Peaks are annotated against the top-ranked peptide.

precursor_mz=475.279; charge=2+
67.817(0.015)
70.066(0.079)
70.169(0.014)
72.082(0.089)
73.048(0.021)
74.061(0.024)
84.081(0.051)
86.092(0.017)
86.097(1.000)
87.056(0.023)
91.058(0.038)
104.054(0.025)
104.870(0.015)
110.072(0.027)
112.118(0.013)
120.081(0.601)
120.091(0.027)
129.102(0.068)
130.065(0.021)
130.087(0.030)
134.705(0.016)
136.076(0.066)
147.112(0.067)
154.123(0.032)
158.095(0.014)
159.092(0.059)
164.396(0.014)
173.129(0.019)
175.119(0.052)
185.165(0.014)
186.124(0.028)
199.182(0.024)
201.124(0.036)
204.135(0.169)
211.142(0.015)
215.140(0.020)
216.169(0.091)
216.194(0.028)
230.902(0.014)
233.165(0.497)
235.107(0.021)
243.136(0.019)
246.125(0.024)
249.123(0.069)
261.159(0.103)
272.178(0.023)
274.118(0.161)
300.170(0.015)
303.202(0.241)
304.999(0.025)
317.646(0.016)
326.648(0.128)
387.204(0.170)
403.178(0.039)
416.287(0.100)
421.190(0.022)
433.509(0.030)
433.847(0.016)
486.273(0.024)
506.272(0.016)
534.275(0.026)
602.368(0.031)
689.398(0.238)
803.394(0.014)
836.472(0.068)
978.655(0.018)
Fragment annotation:
| m/z | ion |
|---|---|
| 147.112 | y1+ +K |
| 204.135 | y2+ +G |
| 303.202 | y3+ +V |
| 416.287 | y4+ +I |
| 602.368 | y5+ +W |
| 689.398 | y6+ +S |
| 836.472 | y7+ +F |
| 261.159 | b2+ +LF |
| 534.275 | b4+ +SW |
| 129.102 | y1-H2O+ |
| 130.087 | y1-NH3+ |
| 186.124 | y2-H2O+ |
| 233.165 | a2+ |
| 235.107 | int FS |
| 246.125 | int SW-CO |
| 272.178 | int WI-CO |
| 274.118 | int SW |
| 300.170 | int WI |
| 387.204 | int SWI |
| 403.178 | int FSW-H2O |
| 421.190 | int FSW |
| 486.273 | int SWIV |
| 72.082 | Imm-V |
| 84.081 | Imm-K-NH3 |
| 86.097 | Imm-L/I |
| 120.081 | Imm-F |
| 159.092 | Imm-W |
First choice: LFSWIVGK (confidence 99%)
Intensity explained: 77%
Bonds covered: 7 of 7
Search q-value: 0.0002
Residues the ladder does not order: none

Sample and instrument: The protease used was trypsin. Fragment spectra were generated by HCD and measured on Q Exactive HF-X.